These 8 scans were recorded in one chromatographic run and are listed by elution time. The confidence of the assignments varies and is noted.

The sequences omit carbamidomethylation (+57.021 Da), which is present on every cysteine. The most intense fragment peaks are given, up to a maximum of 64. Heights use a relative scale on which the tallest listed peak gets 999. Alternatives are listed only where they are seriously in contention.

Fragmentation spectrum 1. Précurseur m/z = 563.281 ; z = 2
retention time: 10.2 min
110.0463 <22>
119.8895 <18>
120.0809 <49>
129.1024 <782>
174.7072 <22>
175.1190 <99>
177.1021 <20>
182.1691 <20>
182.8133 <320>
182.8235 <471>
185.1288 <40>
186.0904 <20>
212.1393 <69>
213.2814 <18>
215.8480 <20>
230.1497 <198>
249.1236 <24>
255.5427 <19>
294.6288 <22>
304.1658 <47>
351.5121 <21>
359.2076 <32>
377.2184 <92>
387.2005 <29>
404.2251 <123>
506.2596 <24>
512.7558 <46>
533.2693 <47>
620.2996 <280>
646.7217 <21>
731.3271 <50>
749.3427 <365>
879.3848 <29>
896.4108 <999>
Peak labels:
* 175.12 = y1+
* 404.23 = y4+
* 533.27 = y5+
* 620.30 = y6+
* 749.34 = y7+
* 896.41 = y8+
* 230.15 = b2+
* 377.22 = b3+
* 506.26 = b4+
* 387.20 = y4-NH3+
* 731.33 = y7-H2O+
* 879.38 = y8-NH3+
* 212.14 = b2-H2O+
* 359.21 = b3-H2O+
* 120.08 = imm F
Shortlist:
  SK[+14.0157]FESEGTAR 0.70
Measured neutral mass: 1124.547 Da

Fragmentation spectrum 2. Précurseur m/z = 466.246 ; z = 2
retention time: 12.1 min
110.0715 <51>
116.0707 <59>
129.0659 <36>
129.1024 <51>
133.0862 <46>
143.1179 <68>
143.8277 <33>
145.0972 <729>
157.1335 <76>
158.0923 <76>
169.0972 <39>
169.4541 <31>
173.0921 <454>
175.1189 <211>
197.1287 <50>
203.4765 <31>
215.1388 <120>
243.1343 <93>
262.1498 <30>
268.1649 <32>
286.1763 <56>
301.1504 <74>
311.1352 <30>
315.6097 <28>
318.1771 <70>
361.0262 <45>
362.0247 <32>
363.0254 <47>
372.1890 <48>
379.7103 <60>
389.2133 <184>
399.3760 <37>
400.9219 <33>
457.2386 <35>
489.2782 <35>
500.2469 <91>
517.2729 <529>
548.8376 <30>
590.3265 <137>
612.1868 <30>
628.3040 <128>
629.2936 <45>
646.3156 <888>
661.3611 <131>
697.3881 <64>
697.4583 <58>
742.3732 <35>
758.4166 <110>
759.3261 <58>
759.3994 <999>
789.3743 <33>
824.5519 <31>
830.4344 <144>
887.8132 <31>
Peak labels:
* 175.12 = y1+
* 318.18 = y2+
* 389.21 = y3+
* 517.27 = y4+
* 646.32 = y5+
* 759.40 = y6+
* 830.43 = y7+
* 173.09 = b2+
* 286.18 = b3+
* 158.09 = y1-NH3+
* 301.15 = y2-NH3+
* 372.19 = y3-NH3+
* 500.25 = y4-NH3+
* 628.30 = y5-H2O+
* 629.29 = y5-NH3+
* 742.37 = y6-NH3+
* 268.16 = b3-H2O+
* 145.10 = a2+
* 457.24 = prec-H2O++
* 215.14 = LE-CO internal
* 243.13 = LE internal
Shortlist:
  TALEQAE[+14.0157]R 0.90
Mods: methylation on E7
Backbone bonds with an ion: 7 of 7
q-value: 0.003
Measured neutral mass: 930.477 Da

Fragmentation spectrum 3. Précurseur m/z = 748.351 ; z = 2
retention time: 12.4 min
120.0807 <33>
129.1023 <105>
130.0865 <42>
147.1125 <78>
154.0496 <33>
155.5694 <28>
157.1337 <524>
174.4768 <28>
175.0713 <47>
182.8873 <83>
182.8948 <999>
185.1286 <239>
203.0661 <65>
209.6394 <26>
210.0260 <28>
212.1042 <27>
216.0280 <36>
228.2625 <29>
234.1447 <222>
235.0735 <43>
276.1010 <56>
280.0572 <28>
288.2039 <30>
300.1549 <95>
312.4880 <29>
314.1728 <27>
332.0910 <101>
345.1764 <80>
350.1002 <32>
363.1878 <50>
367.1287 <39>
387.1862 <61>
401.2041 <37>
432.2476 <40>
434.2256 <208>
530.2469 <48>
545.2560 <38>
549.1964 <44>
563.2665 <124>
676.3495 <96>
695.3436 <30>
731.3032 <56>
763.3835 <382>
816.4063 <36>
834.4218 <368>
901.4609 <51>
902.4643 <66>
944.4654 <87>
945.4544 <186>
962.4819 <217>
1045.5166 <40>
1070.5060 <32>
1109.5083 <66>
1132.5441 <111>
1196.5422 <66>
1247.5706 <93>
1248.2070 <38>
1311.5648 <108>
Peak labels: nothing assigned
Shortlist: none found
Measured neutral mass: 1494.687 Da

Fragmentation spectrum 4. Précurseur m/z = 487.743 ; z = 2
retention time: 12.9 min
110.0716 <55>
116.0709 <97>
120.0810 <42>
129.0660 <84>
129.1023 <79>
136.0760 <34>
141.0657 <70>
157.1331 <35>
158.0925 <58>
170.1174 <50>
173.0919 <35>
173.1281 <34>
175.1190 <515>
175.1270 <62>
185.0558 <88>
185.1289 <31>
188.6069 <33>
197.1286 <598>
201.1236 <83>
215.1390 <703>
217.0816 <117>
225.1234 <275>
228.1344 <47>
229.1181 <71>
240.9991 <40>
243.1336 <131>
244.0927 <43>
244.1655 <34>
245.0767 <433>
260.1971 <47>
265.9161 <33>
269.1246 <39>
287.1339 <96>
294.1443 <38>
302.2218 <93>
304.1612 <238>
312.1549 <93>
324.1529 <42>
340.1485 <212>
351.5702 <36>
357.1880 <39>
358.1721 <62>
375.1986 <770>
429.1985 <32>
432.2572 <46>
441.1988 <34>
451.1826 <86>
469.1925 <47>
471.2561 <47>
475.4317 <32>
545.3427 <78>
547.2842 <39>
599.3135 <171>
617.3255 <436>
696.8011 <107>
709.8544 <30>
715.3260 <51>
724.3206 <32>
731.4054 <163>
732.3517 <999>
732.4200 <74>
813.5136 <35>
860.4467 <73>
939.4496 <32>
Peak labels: nothing assigned
Shortlist: no peptide assigned
Measured neutral mass: 973.471 Da

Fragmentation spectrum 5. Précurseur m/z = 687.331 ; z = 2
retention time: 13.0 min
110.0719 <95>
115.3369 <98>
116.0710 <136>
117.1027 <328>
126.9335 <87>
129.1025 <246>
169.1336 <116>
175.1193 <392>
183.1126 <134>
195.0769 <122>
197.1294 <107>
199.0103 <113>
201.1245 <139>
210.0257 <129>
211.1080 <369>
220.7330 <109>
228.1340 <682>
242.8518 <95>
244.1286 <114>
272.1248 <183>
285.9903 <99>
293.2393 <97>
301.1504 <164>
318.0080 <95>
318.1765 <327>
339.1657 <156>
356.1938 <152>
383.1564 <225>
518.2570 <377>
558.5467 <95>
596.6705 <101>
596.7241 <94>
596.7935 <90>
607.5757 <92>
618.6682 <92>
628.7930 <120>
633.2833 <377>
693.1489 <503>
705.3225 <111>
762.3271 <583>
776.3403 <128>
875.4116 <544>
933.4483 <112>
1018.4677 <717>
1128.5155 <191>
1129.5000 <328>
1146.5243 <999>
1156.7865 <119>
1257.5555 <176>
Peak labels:
* 175.12 = y1+
* 318.18 = y2+
* 518.26 = y4+
* 633.28 = y5+
* 762.33 = y6+
* 875.41 = y7+
* 1018.47 = y8+
* 1146.52 = y9+
* 228.13 = b2+
* 356.19 = b3+
* 301.15 = y2-NH3+
* 1128.52 = y9-H2O+
* 1129.50 = y9-NH3+
* 1257.56 = y10-NH3+
* 628.79 = y10-H2O++
* 211.11 = b2-NH3+
* 339.17 = b3-NH3+
* 244.13 = QE[+14.0157]-CO internal
* 272.12 = QE[+14.0157] internal
Shortlist:
  VQQE[+14.0157]LEDAEE[+14.0157]R 0.90
Mods: methylation on E4 and methylation on E10
Backbone bonds with an ion: 8 of 10
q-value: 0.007
Measured neutral mass: 1372.647 Da

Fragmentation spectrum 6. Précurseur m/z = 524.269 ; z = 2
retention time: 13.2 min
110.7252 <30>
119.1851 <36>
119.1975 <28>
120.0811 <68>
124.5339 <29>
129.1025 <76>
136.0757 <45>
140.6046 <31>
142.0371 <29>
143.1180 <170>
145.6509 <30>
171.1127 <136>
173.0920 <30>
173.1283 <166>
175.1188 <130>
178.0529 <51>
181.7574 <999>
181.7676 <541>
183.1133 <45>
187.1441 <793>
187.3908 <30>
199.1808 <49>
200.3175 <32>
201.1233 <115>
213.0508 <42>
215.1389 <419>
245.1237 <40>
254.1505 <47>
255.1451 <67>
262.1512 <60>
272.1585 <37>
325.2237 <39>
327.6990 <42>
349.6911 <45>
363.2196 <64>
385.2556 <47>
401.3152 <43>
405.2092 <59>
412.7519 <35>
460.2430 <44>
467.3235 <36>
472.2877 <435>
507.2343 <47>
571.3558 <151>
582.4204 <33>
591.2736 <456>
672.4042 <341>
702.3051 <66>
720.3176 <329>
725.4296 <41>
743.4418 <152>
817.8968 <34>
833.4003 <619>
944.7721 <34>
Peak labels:
* 175.12 = y1+
* 262.15 = y2+
* 405.21 = y3+
* 591.27 = y5+
* 720.32 = y6+
* 833.40 = y7+
* 215.14 = b2+
* 245.12 = y2-NH3+
* 702.31 = y6-H2O+
* 187.14 = a2+
Shortlist:
  TLLEGEE[+14.0157]SR 0.85
Mods: methylation on E7
Backbone bonds with an ion: 6 of 8
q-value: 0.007
Measured neutral mass: 1046.523 Da

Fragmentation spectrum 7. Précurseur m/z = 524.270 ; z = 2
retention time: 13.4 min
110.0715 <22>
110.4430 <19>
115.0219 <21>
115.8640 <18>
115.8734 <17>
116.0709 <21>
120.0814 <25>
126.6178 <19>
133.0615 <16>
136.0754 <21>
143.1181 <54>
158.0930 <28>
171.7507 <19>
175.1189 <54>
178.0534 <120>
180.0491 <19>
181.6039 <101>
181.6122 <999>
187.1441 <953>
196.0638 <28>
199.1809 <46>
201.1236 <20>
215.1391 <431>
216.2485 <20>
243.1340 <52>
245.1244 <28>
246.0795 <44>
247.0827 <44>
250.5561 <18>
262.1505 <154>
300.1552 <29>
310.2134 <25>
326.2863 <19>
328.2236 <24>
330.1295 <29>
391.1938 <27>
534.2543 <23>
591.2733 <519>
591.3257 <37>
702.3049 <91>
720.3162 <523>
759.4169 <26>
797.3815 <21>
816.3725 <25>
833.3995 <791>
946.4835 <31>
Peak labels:
* 175.12 = y1+
* 262.15 = y2+
* 391.19 = y3+
* 534.25 = y4+
* 591.27 = y5+
* 720.32 = y6+
* 833.40 = y7+
* 946.48 = y8+
* 215.14 = b2+
* 328.22 = b3+
* 158.09 = y1-NH3+
* 245.12 = y2-NH3+
* 702.30 = y6-H2O+
* 816.37 = y7-NH3+
* 310.21 = b3-H2O+
* 187.14 = a2+
* 243.13 = LE internal
* 300.16 = LEG internal
* 330.13 = EGE[+14.0157] internal
Shortlist:
  TLLEGE[+14.0157]ESR 0.85
Mods: methylation on E6
Backbone bonds with an ion: 8 of 8
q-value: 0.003
Measured neutral mass: 1046.525 Da

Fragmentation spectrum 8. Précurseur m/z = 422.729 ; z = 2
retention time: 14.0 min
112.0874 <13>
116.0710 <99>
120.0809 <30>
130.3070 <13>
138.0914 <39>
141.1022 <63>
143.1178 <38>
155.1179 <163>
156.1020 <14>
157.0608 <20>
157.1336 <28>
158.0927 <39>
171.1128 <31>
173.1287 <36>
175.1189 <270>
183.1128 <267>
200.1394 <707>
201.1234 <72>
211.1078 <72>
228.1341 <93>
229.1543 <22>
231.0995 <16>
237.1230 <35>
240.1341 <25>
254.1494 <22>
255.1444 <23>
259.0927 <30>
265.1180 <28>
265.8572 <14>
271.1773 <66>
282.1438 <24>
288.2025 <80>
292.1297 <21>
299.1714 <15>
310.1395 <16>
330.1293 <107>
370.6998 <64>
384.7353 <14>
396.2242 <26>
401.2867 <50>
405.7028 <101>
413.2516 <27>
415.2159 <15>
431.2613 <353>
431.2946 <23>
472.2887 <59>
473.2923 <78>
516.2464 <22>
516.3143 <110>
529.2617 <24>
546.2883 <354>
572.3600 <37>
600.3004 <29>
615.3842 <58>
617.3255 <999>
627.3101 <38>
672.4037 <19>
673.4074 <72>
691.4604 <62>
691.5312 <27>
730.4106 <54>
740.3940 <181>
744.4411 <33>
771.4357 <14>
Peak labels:
* 175.12 = y1+
* 288.20 = y2+
* 431.26 = y3+
* 546.29 = y4+
* 617.33 = y5+
* 730.41 = y6+
* 228.13 = b2+
* 299.17 = b3+
* 158.09 = y1-NH3+
* 413.25 = y3-H2O+
* 529.26 = y4-NH3+
* 600.30 = y5-NH3+
* 211.11 = b2-NH3+
* 282.14 = b3-NH3+
* 200.14 = a2+
* 271.18 = a3+
* 231.10 = DE[+14.0157]-CO internal
* 259.09 = DE[+14.0157] internal
* 330.13 = ADE[+14.0157] internal
* 112.09 = imm R-NH3
Shortlist:
  NLADE[+14.0157]IR 0.90
Mods: methylation on E5
Backbone bonds with an ion: 6 of 6
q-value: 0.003
Measured neutral mass: 843.443 Da

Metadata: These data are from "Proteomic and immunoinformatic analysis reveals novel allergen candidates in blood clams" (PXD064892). For digestion, trypsin was used. The instrument was Orbitrap Exploris 240.